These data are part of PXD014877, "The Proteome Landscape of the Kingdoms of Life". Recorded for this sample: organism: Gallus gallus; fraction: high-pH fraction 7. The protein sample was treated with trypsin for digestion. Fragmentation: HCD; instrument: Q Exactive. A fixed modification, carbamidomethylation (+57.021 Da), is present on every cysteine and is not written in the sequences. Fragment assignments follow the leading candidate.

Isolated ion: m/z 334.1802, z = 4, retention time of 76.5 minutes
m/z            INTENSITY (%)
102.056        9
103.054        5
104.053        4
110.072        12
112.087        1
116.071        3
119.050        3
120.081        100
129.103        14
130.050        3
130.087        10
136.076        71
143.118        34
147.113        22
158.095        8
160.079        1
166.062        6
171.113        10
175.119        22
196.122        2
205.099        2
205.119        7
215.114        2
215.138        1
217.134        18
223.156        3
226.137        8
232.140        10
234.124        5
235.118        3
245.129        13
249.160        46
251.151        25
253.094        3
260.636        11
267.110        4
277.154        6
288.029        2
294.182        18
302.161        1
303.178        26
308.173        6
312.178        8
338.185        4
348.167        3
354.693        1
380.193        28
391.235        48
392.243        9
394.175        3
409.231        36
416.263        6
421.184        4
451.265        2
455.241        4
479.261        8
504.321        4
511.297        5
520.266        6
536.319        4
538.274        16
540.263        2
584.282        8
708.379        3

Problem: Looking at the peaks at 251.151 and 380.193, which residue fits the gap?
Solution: Delta = 129.042; match: glutamate (E) (residue mass 129.043).

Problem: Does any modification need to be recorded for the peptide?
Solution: None to report.

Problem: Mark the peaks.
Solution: 175.119 (y1 +R); 312.178 (y2 +H); 409.231 (y3 +P); 205.119 (y3++); 538.274 (y4 +E); 708.379 (y6 +GI); 354.693 (y6++); 251.151 (b2 +IH); 380.193 (b3 +E); 479.261 (b4 +V); 158.095 (y1-NH3); 520.266 (y4-H2O); 260.636 (y4-H2O++); 223.156 (a2); 451.265 (a4); 102.056 (E immonium); 110.072 (H immonium); 112.087 (R-NH3 immonium); 120.081 (F immonium)

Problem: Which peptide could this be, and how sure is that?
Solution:
1. IHEVFGIEPHR - 99%

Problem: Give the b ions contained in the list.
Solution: b2, b3 and b4.

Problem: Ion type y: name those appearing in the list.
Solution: y1, y2, y3, y4 and y6.

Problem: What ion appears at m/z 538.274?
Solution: At m/z 538.274 the ion is y4, which denotes the last 4 residues (EPHR), charge 1+.

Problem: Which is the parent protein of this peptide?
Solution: E3 ubiquitin-protein ligase UHRF (UHRF1, A0A8V1AJ28, Gallus gallus), residues 76 to 86.